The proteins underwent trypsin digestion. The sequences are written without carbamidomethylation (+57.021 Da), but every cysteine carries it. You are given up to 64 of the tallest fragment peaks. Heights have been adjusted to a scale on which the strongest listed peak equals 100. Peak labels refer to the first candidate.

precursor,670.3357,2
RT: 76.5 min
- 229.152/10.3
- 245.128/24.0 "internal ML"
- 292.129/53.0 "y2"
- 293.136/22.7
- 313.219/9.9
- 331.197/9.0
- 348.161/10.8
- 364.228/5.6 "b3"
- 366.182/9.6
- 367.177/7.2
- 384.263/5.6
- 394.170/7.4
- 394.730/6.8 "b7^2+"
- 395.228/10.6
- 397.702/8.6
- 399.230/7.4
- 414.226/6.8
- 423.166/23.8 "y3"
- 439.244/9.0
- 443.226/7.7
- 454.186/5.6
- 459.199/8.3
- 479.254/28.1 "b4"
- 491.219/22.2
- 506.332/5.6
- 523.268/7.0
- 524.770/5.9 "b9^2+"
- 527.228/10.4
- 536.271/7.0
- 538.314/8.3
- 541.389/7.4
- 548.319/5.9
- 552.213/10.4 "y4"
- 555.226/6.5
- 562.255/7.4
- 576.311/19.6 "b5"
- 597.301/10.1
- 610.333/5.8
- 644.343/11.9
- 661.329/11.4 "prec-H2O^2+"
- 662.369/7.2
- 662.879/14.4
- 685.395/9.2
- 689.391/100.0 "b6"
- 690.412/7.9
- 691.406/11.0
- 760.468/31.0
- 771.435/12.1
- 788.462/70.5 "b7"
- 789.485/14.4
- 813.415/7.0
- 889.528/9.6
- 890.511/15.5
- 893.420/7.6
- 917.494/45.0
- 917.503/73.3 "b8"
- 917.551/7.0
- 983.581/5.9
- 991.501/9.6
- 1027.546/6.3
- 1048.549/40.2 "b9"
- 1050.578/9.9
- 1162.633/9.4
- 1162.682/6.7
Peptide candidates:
1) IHIDPLVEMLC, confident, 99%
Modifications: only the fixed ones; Precursor mass error: -8.0 ppm; Termini: one end was not made by the enzyme